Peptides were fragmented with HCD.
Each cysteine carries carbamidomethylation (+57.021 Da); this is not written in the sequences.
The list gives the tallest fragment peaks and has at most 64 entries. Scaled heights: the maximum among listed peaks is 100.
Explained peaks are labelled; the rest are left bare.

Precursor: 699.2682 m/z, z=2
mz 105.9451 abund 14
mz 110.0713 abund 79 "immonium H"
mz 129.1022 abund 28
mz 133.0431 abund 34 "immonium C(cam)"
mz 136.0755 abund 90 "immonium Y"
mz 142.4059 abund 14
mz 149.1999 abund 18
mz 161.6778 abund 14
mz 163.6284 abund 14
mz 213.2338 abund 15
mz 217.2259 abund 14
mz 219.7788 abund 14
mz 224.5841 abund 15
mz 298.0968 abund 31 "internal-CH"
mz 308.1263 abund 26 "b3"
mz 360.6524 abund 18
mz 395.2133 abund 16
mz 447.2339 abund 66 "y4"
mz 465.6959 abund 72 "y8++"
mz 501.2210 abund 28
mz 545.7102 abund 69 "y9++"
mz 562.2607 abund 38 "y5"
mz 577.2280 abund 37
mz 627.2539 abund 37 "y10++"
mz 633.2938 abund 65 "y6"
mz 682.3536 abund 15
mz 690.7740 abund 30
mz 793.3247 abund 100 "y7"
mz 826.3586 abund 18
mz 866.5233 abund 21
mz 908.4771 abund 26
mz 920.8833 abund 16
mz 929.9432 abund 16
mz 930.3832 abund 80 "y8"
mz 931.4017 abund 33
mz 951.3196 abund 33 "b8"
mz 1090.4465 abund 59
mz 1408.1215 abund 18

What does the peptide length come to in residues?
Residues: 12.

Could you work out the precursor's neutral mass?
1396.522 Da, where the mass equals 2 times (m/z − 1.00728).

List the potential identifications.
SGYCHCADSQGR
Conf.: 0.99

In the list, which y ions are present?
y4, y5, y6, y7, y8, y9 and y10.

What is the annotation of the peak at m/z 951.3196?
The signal at m/z 951.3196 is annotated b8: the first 8 residues (SGYCHCAD), charge 1+.

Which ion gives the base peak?
The peak at m/z 793.3247 is assigned to y7, which represents the last 7 residues (CADSQGR), charge 1+.